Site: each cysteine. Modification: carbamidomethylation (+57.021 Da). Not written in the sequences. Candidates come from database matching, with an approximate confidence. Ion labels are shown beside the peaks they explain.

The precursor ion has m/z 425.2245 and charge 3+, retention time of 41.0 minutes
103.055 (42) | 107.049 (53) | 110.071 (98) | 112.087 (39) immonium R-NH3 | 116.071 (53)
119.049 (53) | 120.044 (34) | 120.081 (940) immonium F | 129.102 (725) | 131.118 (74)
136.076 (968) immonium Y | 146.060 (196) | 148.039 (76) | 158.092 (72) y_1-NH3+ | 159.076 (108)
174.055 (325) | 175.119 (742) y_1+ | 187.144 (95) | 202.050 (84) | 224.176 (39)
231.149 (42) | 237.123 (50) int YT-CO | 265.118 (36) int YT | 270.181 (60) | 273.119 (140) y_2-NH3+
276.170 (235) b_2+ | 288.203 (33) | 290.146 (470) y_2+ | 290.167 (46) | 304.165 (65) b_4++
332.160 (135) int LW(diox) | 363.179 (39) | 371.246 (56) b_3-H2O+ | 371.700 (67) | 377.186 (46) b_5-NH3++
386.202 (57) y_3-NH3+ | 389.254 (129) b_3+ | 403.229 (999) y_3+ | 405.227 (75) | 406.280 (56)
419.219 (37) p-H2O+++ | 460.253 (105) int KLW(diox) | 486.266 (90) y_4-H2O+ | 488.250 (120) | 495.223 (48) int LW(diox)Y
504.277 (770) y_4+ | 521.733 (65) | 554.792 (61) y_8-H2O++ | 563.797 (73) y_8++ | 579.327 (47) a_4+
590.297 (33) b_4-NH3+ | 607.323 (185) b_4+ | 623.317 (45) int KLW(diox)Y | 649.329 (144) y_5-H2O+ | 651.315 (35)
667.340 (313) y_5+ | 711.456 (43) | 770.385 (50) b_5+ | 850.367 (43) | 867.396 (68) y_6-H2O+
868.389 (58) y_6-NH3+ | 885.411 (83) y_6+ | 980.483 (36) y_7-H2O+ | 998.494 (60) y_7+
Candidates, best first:
- FKLW(diox)YTLDR (90%)
Elemental formula: C61H88N14O16 | Matched intensity: 73% | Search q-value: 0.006 | Neutral mass: 1272.652 Da

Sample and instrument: The sample was obtained from Homo sapiens. Recorded for this sample: material: right atrium biopsy; clinical group: mitral valve regurgitation; fraction: 6. The digesting enzyme was trypsin. Peptides were fragmented with HCD and the spectra were recorded on Q Exactive.